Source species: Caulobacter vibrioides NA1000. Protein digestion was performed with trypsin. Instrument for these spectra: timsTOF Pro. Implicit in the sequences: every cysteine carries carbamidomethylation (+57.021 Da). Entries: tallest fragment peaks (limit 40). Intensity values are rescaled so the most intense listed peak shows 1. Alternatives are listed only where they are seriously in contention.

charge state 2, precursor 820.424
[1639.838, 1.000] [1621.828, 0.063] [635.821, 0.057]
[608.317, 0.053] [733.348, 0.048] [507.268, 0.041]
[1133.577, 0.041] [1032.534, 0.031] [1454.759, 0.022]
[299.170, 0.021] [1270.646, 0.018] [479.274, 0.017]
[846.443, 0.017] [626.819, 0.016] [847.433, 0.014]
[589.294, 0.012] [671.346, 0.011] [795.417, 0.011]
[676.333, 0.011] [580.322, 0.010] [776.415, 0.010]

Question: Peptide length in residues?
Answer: Residues: 16.

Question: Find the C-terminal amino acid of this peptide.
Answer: It is arginine (R).

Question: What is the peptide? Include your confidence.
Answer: GQLAHTSVLGSADVER (99%)

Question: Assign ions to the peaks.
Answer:
589.29,y5
676.33,y6 +S
733.35,y7 +G
846.44,y8 +L
1032.53,y10 +SV
1133.58,y11 +T
1270.65,y12 +H
635.82,y12(2+)
671.35,y13(2+) +A
1454.76,y14 +L
299.17,b3 +GQL
507.27,b5 +AH
608.32,b6 +T
626.82,y12-H2O(2+)
776.42,b8-H2O
479.27,a5
580.32,a6
1639.84,precursor

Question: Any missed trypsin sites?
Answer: No.

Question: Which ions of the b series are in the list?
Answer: b3, b5 and b6.